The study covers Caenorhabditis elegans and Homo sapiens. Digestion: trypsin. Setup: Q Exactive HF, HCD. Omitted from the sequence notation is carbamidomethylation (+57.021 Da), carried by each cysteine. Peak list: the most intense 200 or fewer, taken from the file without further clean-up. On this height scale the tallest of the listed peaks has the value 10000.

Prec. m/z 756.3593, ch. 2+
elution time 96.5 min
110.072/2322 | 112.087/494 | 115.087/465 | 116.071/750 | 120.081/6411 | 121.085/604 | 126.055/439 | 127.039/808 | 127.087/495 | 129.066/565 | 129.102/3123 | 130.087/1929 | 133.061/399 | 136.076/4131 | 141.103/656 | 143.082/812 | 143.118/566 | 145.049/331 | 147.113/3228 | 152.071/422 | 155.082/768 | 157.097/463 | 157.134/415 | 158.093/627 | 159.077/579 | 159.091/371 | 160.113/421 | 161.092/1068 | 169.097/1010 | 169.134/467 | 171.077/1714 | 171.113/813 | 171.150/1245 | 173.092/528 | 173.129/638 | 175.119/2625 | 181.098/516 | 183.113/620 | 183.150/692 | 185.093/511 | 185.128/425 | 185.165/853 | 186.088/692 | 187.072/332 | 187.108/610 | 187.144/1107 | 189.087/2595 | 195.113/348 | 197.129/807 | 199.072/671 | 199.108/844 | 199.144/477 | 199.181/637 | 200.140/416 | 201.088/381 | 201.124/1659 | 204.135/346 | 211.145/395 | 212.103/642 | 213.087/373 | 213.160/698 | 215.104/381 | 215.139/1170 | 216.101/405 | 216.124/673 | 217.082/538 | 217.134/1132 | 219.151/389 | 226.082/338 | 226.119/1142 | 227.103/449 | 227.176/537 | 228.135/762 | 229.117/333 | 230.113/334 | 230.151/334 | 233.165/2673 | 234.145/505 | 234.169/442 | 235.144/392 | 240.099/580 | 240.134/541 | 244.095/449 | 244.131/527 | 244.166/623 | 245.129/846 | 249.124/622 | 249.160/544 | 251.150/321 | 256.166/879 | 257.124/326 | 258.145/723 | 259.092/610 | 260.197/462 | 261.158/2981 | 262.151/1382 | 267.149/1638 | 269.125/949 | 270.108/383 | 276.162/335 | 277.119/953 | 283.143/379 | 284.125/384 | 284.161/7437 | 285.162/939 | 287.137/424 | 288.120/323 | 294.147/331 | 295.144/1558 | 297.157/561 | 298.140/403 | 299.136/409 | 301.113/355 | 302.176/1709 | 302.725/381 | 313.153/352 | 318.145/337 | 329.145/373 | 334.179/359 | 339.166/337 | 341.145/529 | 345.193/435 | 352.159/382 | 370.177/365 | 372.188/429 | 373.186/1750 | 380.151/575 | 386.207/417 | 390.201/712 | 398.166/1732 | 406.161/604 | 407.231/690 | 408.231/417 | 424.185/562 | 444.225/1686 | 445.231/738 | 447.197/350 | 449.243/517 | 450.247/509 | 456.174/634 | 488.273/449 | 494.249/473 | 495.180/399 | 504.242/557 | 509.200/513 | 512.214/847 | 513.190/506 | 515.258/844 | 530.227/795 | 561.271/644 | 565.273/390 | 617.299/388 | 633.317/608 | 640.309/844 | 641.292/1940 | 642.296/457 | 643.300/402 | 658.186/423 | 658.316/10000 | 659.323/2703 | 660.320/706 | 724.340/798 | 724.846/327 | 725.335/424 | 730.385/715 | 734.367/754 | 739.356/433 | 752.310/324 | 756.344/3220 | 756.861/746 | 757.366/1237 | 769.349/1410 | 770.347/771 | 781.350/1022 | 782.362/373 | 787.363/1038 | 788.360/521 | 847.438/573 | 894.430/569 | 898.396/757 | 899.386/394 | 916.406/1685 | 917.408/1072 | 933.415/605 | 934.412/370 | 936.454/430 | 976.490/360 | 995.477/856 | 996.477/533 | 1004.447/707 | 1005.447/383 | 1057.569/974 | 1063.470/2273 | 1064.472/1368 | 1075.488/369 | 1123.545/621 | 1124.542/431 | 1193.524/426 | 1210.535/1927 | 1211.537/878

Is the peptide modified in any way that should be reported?
Negative.

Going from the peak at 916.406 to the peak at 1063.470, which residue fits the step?
The difference is 147.064, which corresponds to phenylalanine (F), residue mass 147.068.

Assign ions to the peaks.
imm. F 120.081; imm. F M+1 121.085; int(PG-28) 127.087; y1-18 129.102; y1-17 130.087; y1 147.113; int(PG) 155.082; a2 161.092; b2-18 171.077; int(TI-28) 187.144; b2 189.087; int(TI-18) 197.129; int(EP-28) 199.108; int(TI) 215.139; int(NE-28) 216.101; int(NE-18) 226.082; int(EP) 227.103; int(NE) 244.095; y2-17 244.131; int(FE-28) 249.124; int(EE) 259.092; y2 261.158; int(FF-28) 267.149; int(PGN) 269.125; int(FE) 277.119; int(EPG) 284.125; b3-18 284.161; b3-18 M+1 285.162; int(FF) 295.144; int(GNE) 301.113; b3 302.176; y3-18 372.188; y3 390.201; int(EPGN) 398.166; int(FEE) 406.161; int(IFF) 408.231; int(FFE) 424.185; b4 449.243; y4 504.242; int(PGNEN) 512.214; y5 561.271; y6-18 640.309; y6-17 641.292; y6-17 M+1 642.296; y6 658.316; y6 M+1 659.323; y7-18 769.349; y7-18 M+1 770.347; y7 787.363; y7 M+1 788.360; y8-18 898.396; y8-17 899.386; y8 916.406; y8 M+1 917.408; y9 1063.470; y9 M+1 1064.472; y10-17 1193.524; y10 1210.535; y10 M+1 1211.537

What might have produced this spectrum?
{"STIFFEEPGNENK": "near certain"}